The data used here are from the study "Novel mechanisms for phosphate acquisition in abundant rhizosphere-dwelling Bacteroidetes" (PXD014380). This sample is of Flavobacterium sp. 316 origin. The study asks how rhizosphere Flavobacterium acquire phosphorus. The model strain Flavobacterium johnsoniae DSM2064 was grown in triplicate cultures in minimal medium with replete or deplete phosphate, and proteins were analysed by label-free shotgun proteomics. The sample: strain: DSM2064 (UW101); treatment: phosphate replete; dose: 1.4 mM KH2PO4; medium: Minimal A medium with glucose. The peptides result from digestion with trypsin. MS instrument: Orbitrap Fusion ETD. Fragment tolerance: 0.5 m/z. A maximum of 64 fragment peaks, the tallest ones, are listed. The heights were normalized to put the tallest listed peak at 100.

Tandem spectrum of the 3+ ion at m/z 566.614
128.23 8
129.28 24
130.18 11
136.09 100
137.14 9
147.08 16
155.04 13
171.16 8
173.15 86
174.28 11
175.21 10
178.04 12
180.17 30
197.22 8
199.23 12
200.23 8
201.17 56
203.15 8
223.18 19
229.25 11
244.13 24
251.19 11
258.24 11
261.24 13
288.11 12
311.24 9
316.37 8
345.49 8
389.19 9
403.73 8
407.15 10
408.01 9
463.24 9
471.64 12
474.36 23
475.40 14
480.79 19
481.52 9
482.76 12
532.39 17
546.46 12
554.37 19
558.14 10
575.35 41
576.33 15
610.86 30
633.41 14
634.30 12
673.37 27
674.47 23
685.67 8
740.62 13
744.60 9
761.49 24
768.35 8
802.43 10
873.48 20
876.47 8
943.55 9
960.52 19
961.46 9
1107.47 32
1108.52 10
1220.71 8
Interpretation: TVQDYMGTQVTGNRK (0.99)
Molecular formula: C70H116N22O25S
Monoisotopic mass: 1696.8203 Da
Intensity explained: 42%
Bonds covered: 9 of 14
Source protein: GldK (pkn1_2, A0A1G5KD68)
Protein positions: 449-463
Measured neutral mass: 1696.820 Da
Stretches of unproven order: T1-V2, D4-Y5, G7-T8, G12-R14
Peak annotations:
m/z 136.09: Imm-Y
m/z 147.08: y1
m/z 173.15: a2
m/z 201.17: b2
m/z 311.24: b3-H2O
m/z 389.19: b7-H2O++
m/z 474.36: y4
m/z 480.79: y9++
m/z 546.46: y10++
m/z 575.35: y5
m/z 576.33: y5 iso1
m/z 674.47: y6
m/z 685.67: y12++
m/z 802.43: y7
m/z 943.55: y9-NH3
m/z 960.52: y9
m/z 961.46: y9 iso1